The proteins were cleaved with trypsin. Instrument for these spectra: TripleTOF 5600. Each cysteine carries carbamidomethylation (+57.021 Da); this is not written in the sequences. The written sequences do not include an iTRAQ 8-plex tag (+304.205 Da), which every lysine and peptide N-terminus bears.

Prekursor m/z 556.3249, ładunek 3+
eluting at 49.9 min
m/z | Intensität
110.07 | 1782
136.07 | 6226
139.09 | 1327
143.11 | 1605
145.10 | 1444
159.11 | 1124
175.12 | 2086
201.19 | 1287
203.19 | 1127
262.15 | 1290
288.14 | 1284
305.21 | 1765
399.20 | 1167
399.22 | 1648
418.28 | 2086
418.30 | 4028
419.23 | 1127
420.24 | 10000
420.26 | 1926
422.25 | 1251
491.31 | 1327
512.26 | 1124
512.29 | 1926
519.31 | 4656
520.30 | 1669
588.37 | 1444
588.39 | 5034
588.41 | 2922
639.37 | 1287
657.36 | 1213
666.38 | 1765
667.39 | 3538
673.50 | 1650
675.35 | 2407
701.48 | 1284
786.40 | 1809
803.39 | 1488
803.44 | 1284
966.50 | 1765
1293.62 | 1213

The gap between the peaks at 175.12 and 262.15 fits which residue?
Gap 87.03: serine (S), residue mass 87.03.

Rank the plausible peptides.
* LLGLYQYLHSR [99%]

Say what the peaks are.
m/z 110.07: imm H
m/z 136.07: imm Y
m/z 175.12: y1
m/z 262.15: y2
m/z 305.21: tag ion
m/z 418.30: b1
m/z 512.29: y4
m/z 588.39: b3
m/z 675.35: y5
m/z 701.48: b4
m/z 786.40: y6-NH3
m/z 966.50: y7

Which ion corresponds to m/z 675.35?
It is y5 at m/z 675.35: the last 5 residues (YLHSR), charge 1+.

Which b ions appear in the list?
b1, b3 and b4.